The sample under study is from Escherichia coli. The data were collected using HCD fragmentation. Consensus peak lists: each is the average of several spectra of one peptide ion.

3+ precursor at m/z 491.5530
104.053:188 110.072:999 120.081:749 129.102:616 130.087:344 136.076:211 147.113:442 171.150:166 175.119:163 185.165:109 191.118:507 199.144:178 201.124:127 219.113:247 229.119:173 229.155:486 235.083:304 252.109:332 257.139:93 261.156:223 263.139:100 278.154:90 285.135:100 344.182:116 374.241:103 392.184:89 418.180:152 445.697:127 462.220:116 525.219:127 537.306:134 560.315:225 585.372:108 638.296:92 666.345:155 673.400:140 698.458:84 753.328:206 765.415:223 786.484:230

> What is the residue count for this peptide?
A total of 13 residues.

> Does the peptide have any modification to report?
No, there is none to report.

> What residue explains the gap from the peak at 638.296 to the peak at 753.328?
It works out to 115.032, which fits aspartate (D) (residue mass 115.027).

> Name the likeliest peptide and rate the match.
NHMSLHDLCSGMK (prob. 99%)

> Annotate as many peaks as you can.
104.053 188 immonium M
110.072 999 immonium H
120.081 749 ?
129.102 616 y1-18
130.087 344 y1-17
136.076 211 ?
147.113 442 y1
171.150 166 ?
175.119 163 ?
185.165 109 ?
191.118 507 ?
199.144 178 ?
201.124 127 ?
219.113 247 ?
229.119 173 ?
229.155 486 ?
235.083 304 b2-17
252.109 332 b2
257.139 93 ?
261.156 223 ?
263.139 100 ?
278.154 90 y2
285.135 100 ?
344.182 116 ?
374.241 103 ?
392.184 89 ?
418.180 152 b7(2+)
445.697 127 y8(2+)
462.220 116 ?
525.219 127 y5
537.306 134 ?
560.315 225 ?
585.372 108 ?
638.296 92 y6
666.345 155 ?
673.400 140 ?
698.458 84 ?
753.328 206 y7
765.415 223 ?
786.484 230 ?

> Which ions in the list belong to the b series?
b2 and b7.

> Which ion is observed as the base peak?
m/z 110.072 is identified as immonium H, representing the immonium ion of histidine.